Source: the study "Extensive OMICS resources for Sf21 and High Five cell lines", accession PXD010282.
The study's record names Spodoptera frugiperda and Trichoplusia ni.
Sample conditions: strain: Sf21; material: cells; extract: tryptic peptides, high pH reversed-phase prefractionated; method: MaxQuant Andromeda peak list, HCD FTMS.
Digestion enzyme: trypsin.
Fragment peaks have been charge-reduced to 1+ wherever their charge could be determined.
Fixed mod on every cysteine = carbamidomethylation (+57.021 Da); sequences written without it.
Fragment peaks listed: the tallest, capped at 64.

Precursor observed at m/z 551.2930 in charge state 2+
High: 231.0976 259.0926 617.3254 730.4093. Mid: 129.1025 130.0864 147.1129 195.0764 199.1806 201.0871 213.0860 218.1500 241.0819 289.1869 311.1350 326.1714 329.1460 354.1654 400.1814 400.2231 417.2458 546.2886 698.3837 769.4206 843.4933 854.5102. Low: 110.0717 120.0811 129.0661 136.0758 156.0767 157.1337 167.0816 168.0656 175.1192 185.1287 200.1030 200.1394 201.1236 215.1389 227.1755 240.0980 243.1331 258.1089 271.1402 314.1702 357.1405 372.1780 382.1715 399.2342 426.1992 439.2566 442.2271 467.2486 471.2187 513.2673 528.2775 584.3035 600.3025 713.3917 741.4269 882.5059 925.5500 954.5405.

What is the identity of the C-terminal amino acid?
The residue is lysine (K).

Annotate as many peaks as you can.
147.1129 [y1+ +K], 218.1500 [y2+ +A], 289.1869 [y3+ +A], 417.2458 [y4+ +Q], 546.2886 [y5+ +E], 617.3254 [y6+ +A], 730.4093 [y7+ +L], 843.4933 [y8+ +L], 259.0926 [b2+ +EE], 372.1780 [b3+ +L], 129.1025 [y1-H2O+], 130.0864 [y1-NH3+], 200.1394 [y2-H2O+], 201.1236 [y2-NH3+], 399.2342 [y4-H2O+], 400.2231 [y4-NH3+], 528.2775 [y5-H2O+], 600.3025 [y6-NH3+], 241.0819 [b2-H2O+], 354.1654 [b3-H2O+], 467.2486 [b4-H2O+], 231.0976 [a2+], 157.1337 [internal-LA-CO], 185.1287 [internal-LA], 199.1806 [internal-LL-CO], 200.1030 [internal-QA], 201.0871 [internal-AE], 215.1389 [internal-EL-CO], 227.1755 [internal-LL], 240.0980 [internal-EQ-H2O], 243.1331 [internal-EL], 258.1089 [internal-EQ], 271.1402 [internal-QAA], 311.1350 [internal-AEQ-H2O], 314.1702 [internal-LAE], 329.1460 [internal-AEQ], 400.1814 [internal-AEQA], 442.2271 [internal-LAEQ]

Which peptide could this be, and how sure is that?
EELLAEQAAK (prob. 99%)

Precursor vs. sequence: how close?
Theoretical m/z = 551.2930, thus error = +0.1 ppm.

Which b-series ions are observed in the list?
b2 and b3.

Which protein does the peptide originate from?
Protein krasavietz (LOC118277949, A0A9R0EQT0, Spodoptera frugiperda), residues 311 to 320 (not unique: other genes encoding it, 2).

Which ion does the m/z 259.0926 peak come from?
The ion b2+ gives the peak at m/z 259.0926; it corresponds to the first 2 residues (EE), charge 1+.